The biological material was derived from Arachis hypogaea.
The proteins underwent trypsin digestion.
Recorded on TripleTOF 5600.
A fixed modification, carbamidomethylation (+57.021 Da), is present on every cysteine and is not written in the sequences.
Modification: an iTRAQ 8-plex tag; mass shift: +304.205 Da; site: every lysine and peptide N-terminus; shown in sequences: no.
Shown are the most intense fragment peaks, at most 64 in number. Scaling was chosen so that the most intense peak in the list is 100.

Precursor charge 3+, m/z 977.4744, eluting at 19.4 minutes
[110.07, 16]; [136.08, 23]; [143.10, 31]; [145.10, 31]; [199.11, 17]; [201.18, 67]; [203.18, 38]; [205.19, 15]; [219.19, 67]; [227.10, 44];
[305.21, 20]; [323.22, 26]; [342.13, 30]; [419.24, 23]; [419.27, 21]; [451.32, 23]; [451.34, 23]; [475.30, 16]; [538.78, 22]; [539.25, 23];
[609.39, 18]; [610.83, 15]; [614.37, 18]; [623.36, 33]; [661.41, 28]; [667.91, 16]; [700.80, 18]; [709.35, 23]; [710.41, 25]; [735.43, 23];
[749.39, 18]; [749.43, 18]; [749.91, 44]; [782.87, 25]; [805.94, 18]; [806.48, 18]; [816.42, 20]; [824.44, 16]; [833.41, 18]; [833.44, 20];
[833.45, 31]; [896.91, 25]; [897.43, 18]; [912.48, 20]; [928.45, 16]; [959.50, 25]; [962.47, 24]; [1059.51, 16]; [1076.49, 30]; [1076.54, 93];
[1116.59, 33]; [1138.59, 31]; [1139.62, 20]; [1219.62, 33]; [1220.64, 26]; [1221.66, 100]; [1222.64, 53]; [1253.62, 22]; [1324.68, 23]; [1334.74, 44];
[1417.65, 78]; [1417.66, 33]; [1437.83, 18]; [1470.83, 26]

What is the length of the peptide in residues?
The peptide is 21 residues long.

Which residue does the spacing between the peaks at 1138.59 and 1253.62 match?
Observed difference: 115.03. Matching residue: aspartate (D). Residue mass: 115.03.

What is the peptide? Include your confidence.
1. RGAEDENPEDFIDPETTSGDK (99%)

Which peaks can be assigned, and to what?
| m/z | ion |
|---|---|
| 451.32 | y1 |
| 623.36 | y3 |
| 710.41 | y4 |
| 782.87 | b11++ |
| 816.42 | b5-NH3 |
| 833.44 | b5 |
| 896.91 | b13++ |
| 912.48 | y6 |
| 962.47 | b6 |
| 1059.51 | b7-NH3 |
| 1076.54 | b7 |
| 1138.59 | y8 |
| 1253.62 | y9 |
| 1417.65 | b10 |